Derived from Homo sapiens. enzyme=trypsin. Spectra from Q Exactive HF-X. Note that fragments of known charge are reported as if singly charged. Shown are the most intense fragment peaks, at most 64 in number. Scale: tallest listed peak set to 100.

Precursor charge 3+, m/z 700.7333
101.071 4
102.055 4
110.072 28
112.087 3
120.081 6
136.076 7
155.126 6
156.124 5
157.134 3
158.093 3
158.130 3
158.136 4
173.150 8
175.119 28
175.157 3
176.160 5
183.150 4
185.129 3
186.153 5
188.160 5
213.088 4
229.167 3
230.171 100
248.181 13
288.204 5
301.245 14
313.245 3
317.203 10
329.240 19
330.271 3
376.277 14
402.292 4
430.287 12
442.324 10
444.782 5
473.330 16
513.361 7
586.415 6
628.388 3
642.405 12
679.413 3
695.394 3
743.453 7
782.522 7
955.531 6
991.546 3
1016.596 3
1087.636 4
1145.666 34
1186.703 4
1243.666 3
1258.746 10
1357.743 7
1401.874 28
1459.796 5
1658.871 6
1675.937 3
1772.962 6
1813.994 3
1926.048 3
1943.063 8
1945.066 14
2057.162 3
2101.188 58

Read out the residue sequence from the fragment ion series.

At charge 3+, a precursor m/z of 700.7333 gives a neutral mass of 2099.178 Da.

y series, reading in from the C-terminus, initial value water plus a proton (19.018):
y1 175.119: +156.101 = R
y2 288.204: +113.085 = L/I
y4 782.522: +494.318 = a gap consistent with H + K(+229.16)
y? 1145.666: +363.144 = a gap that this step does not resolve
y? 1357.743: +212.077 = a gap consistent with D + P
y? 1658.871: +301.128 = a gap that this step does not resolve
What is left from the last y ion to MH+: 441.31 = a gap consistent with L/I + V, after taking off the terminal +229.16

The b series is read from the N-terminus and starts from a proton (1.007):
b1 329.240: +328.233 = V with the terminal +229.16
b2 442.324: +113.084 = L/I
b3 513.361: +71.037 = A
b4 642.405: +129.044 = E
b5 743.453: +101.048 = T
b7 955.531: +212.078 = a gap consistent with D + P
b? 1675.937: +720.406 = a gap that this step does not resolve
Step from the final b ion to the whole peptide (MH+ - H2O): 406.24 = a gap that this step does not resolve

The complement of y 782.522 lies 357.27 from b 1675.937: K(+229.16)
The complement of y 288.204 lies 137.05 from b 1675.937: H

Putting the steps together: [TMT6plex]-VLAET{212.078}{363.144}K[TMT6plex]HLR. This is not a full sequence. L stands for leucine or isoleucine, which have the same mass.

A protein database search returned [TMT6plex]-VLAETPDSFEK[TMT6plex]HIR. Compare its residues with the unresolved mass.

212.078: PD, 212.080 by calculation
363.144: SFE, 363.143 by calculation
Peptide mass: 2099.178 Da (calculated).

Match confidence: 99%
Assigned peaks:
175.119 y1 +R
288.204 y2 +I
782.522 y4 +K[TMT6plex]H
1145.666 y7 +SFE
1357.743 y9 +PD
1658.871 y12 +AET
329.240 b1 +[TMT6plex]-V
442.324 b2 +L
513.361 b3 +A
642.405 b4 +E
743.453 b5 +T
955.531 b7 +PD
1675.937 b11
158.093 y1-17
1243.666 y8-17
301.245 a1
102.055 immonium E
110.072 immonium H
112.087 immonium R-17
120.081 immonium F
230.171 cleaved tag